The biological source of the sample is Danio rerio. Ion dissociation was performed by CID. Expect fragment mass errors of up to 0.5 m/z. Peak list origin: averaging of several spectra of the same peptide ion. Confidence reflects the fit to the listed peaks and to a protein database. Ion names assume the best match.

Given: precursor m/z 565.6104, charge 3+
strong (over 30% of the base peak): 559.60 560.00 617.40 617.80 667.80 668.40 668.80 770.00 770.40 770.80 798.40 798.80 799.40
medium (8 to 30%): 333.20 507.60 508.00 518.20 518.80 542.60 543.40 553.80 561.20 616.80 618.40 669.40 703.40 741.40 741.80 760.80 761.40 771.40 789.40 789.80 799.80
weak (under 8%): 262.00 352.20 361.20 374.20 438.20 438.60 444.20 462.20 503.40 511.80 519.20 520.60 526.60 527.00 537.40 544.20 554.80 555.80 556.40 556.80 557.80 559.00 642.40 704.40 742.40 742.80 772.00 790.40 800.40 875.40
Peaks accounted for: 374.20 = y3 +AKR, 503.40 = y4 +E, 703.40 = y6 +AE, 875.40 = y8 +GD, 438.20 = y8(2+), 518.20 = y9(2+) +C(cam), 617.40 = y11(2+) +VV, 667.80 = y12(2+) +T, 741.40 = y13(2+) +F, 770.00 = y14(2+) +G, 798.40 = y15(2+) +G, 361.20 = b4, 462.20 = b5 +T, 789.40 = y15-H2O(2+), 444.20 = b5-H2O, 543.40 = b6-H2O, 642.40 = b7-H2O, 333.20 = a4, 760.80 = b15(2+) or y14-H2O(2+), 560.00 = precursor-H2O(3+)
Top candidate: VGGFTVVC(cam)GDAEEAKR (very high)
Mods: carbamidomethylation on C8
Molecular formula: C71H115N21O25S
Theoretical neutral mass: 1693.8094 Da
Explained intensity: 41%
Order taken from the database: G9-D10, A11-E12, A14-R16